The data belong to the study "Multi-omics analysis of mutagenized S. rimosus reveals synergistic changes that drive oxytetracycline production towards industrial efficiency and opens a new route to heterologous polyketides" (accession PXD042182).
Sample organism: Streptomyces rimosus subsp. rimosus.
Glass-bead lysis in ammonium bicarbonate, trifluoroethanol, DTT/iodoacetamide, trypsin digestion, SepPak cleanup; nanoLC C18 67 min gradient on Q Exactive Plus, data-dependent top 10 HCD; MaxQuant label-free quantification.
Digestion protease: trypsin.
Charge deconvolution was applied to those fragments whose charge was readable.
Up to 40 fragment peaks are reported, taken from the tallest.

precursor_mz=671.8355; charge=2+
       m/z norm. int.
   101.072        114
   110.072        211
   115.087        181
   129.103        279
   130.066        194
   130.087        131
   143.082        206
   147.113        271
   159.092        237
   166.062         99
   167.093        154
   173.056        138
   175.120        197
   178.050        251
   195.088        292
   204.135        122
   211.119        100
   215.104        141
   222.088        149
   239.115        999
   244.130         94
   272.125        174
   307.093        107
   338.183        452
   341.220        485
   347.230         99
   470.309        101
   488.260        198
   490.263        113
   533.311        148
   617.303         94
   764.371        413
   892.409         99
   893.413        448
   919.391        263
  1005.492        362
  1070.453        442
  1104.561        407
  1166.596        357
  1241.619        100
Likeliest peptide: THVLEDDWTVK
Chance of being right: 99%
Modified residues: none | Calculated mass: 1341.6565 Da | Explained intensity: 41% | Backbone bonds with an ion: 7 of 10 | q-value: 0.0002 | Source protein: Methionine aminopeptidase (map-1, A0ABY3Z3L7) | Organism: Streptomyces rimosus | Precursor neutral mass: 1341.656 Da | Residues the ladder does not order: E5-D7, T9-V10
Identified fragments: 110.07 immonium H, 129.10 y1-H2O, 130.09 y1-NH3, 147.11 y1, 159.09 immonium W, 211.12 a2, 239.12 b2, 338.18 b3, 347.23 y3, 533.31 y4, 892.41 y7, 1005.49 y8, 1104.56 y9, 1241.62 y10